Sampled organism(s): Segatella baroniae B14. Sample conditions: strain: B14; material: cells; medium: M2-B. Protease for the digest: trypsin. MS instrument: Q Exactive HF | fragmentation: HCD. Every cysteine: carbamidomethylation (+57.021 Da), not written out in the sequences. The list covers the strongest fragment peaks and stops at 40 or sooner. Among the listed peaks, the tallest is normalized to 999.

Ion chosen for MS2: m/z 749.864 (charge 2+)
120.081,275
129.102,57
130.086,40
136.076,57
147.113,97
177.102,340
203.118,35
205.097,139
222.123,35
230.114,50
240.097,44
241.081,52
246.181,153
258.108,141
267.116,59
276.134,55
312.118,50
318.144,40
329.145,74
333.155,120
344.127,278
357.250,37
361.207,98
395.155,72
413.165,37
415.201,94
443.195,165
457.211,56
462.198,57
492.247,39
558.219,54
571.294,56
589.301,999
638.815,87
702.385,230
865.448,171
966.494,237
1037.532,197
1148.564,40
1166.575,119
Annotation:
| m/z | ion |
|---|---|
| 147.113 | y1+ +K |
| 246.181 | y2+ +V |
| 361.207 | y3+ +D |
| 492.247 | y4+ +M |
| 589.301 | y5+ +P |
| 702.385 | y6+ +L |
| 865.448 | y7+ +Y |
| 966.494 | y8+ +T |
| 1037.532 | y9+ +A |
| 1166.575 | y10+ +E |
| 205.097 | b2+ +GF |
| 333.155 | b3+ +Q |
| 462.198 | b4+ +E |
| 129.102 | y1-H2O+ |
| 130.086 | y1-NH3+ |
| 571.294 | y5-H2O+ |
| 1148.564 | y10-H2O+ |
| 638.815 | y11-H2O++ |
| 177.102 | a2+ |
| 230.114 | internal-QE-CO |
| 240.097 | internal-QE-H2O |
| 258.108 | internal-QE |
| 276.134 | internal-FQ |
| 329.145 | internal-QEA |
| 344.127 | internal-PMD |
| 443.195 | internal-PMDV |
| 457.211 | internal-LPMD |
| 120.081 | Imm-F |
| 136.076 | Imm-Y |
Assignment: GFQEATYLPMDVK
Confidence: very high, 99%
PTMs: none | Molecular formula: C68H103N15O21S | Theoretical neutral mass: 1497.7174 Da | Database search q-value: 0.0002 | Protein: non-reducing end alpha-L-arabinofuranosidase (PBR_2547, D8DYQ2) | Protein's organism: Segatella baroniae | Precursor neutral mass: 1497.713 Da